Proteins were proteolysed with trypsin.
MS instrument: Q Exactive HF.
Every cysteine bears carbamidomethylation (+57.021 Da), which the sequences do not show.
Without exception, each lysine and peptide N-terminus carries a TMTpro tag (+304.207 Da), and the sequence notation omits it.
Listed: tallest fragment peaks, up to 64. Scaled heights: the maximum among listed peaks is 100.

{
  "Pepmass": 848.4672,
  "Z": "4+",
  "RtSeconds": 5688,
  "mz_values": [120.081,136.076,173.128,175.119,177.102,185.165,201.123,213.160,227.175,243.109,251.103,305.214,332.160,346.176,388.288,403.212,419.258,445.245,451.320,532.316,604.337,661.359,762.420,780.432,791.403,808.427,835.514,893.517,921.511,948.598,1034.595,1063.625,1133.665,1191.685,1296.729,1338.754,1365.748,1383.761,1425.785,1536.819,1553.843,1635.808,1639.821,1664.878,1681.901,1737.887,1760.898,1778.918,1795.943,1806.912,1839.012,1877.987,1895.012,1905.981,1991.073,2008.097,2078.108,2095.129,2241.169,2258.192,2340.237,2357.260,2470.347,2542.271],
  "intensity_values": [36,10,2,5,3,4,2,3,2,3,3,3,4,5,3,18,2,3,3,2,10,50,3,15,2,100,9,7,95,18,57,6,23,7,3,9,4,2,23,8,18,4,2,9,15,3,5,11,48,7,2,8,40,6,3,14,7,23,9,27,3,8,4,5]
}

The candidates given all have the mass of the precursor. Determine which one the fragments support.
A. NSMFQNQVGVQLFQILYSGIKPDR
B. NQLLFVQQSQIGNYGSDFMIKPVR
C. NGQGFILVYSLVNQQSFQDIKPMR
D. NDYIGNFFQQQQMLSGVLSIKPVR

Candidate C. The number of matched b and y ions is 2 for A, 3 for B, 28 for C and 2 for D.

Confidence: almost certain
What each peak is: 175.119 [y1] | 403.212 [y3] | 835.514 [y4] | 948.598 [y5] | 1063.625 [y6] | 532.316 [y6++] | 1191.685 [y7] | 1338.754 [y8] | 1425.785 [y9] | 1553.843 [y10] | 1681.901 [y11] | 1795.943 [y12] | 1895.012 [y13] | 2008.097 [y14] | 2095.129 [y15] | 2258.192 [y16] | 2357.260 [y17] | 2470.347 [y18] | 1365.748 [y20++] | 419.258 [b1] | 604.337 [b3] | 661.359 [b4] | 808.427 [b5] | 921.511 [b6] | 1034.595 [b7] | 1133.665 [b8] | 1296.729 [b9] | 1383.761 [b10] | 1536.819 [y10-NH3] | 1664.878 [y11-NH3] | 1778.918 [y12-NH3] | 1877.987 [y13-NH3] | 1991.073 [y14-NH3] | 2078.108 [y15-NH3] | 2241.169 [y16-NH3] | 2340.237 [y17-NH3] | 791.403 [b5-NH3] | 780.432 [a5] | 893.517 [a6] | 173.128 [int. SL-CO] | 185.165 [int. LV-CO] | 201.123 [int. SL] | 213.160 [int. LV] | 227.175 [int. IL] | 243.109 [int. NQ] | 251.103 [int. YS] | 120.081 [immonium F] | 136.076 [immonium Y] | 305.214 [whole tag]